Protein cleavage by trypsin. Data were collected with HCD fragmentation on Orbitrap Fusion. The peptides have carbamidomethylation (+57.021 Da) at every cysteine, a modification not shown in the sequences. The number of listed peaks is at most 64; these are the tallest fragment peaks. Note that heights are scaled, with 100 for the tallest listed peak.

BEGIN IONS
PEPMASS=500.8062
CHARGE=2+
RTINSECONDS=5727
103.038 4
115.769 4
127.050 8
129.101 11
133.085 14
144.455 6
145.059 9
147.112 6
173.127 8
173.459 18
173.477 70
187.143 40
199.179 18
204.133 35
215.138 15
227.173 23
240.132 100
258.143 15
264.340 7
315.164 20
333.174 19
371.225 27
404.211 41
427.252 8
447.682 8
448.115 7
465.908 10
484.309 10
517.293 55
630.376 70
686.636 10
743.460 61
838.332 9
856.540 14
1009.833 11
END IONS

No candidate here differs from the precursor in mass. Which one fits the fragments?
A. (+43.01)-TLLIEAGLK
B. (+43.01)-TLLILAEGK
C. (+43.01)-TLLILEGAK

Answer B: (+43.01)-TLLILAEGK.

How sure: very likely
Explained peaks:
- b2-H2O, 240.132
- y6, 630.376
- y7, 743.460
- y5, 517.293
- y4, 404.211
- y2, 204.133
- b3, 371.225
- internal LL, 227.173
- y3-H2O, 315.164
- y3, 333.174
- internal LL-CO, 199.179
- b2, 258.143
- y8, 856.540
- y1-H2O, 129.101
- b4, 484.309
- b1, 145.059
- internal ILAE, 427.252
- y1, 147.112